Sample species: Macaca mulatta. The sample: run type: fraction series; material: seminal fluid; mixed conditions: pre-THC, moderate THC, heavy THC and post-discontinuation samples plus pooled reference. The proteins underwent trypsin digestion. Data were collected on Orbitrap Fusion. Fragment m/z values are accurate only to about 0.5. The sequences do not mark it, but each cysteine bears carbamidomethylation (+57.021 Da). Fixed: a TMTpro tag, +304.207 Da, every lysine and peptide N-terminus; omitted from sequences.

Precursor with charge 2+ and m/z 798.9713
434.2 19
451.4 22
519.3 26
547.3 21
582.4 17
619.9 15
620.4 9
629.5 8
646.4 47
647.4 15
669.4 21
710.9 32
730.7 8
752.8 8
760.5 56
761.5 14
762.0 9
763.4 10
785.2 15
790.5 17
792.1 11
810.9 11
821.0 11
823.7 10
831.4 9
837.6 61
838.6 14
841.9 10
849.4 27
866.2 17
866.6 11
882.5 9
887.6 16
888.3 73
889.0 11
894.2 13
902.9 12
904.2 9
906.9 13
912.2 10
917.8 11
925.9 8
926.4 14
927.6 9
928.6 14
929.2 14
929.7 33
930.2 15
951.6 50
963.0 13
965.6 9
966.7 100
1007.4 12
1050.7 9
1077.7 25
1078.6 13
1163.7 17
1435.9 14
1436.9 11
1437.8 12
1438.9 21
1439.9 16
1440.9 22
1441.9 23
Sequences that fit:
1. ELVNPASMK - firm
Modifications: only the fixed ones
Elemental formula: C58[13C]14H123N13[15N]4O20S
Calculated monoisotopic mass: 1595.9202 Da
Precursor error: +4.9 ppm
Explained intensity: 34%
Bond coverage: 7 of 8
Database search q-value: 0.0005
Taxon: Macaca mulatta
Measured neutral mass: 1595.928 Da
Fragment assignments:
- 434.2: b1
- 451.4: y1
- 519.3: a2
- 547.3: b2
- 582.4: y2
- 646.4: b3
- 647.4: b3 13C
- 669.4: y3
- 760.5: b4
- 761.5: b4 13C
- 837.6: y5
- 838.6: y5 13C
- 928.6: b6
- 951.6: y6
- 1050.7: y7
- 1163.7: y8